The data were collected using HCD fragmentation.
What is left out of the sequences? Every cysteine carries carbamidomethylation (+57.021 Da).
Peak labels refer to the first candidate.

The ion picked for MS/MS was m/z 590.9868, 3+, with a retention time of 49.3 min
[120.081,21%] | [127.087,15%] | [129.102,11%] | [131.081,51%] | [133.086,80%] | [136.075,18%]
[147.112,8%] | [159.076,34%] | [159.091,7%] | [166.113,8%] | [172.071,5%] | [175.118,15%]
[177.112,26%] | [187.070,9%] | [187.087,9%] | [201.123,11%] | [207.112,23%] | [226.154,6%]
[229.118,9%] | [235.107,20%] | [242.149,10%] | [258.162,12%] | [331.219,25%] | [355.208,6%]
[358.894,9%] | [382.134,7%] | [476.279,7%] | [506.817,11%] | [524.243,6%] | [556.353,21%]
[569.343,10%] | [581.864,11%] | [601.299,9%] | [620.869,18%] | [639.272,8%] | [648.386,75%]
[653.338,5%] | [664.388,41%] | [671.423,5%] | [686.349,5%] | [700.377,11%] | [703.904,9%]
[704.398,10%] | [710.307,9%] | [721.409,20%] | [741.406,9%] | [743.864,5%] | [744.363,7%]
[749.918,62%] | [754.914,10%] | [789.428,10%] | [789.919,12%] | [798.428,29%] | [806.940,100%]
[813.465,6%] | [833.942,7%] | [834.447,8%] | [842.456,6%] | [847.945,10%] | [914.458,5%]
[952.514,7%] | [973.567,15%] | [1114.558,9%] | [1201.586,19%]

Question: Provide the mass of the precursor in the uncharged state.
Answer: Result 1769.939 Da; calc: (m/z − 1.00728) × 3.

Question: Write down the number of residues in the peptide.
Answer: Length: 16 residues.

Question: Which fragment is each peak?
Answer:
175.12 → y_1
331.22 → y_2
166.11 → y_2++
506.82 → y_8++
556.35 → y_9++
620.87 → y_10++
664.39 → y_11++
721.41 → y_12++
749.92 → y_13++
806.94 → y_14++
842.46 → y_15++
159.08 → b_2
741.41 → y_13-NH3++
798.43 → y_14-NH3++
833.94 → y_15-NH3++
789.92 → b_15-H2O++
131.08 → a_2
172.07 → int NG
201.12 → int EV-CO
229.12 → int EV
242.15 → int QL
834.45 → y_15-NH3++ M+1

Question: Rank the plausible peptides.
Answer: SANGNSEVVQLLLDRR
ID confidence: 99%

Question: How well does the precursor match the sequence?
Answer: The theoretical value, m/z 590.9867, yields a relative error of +0.1 ppm.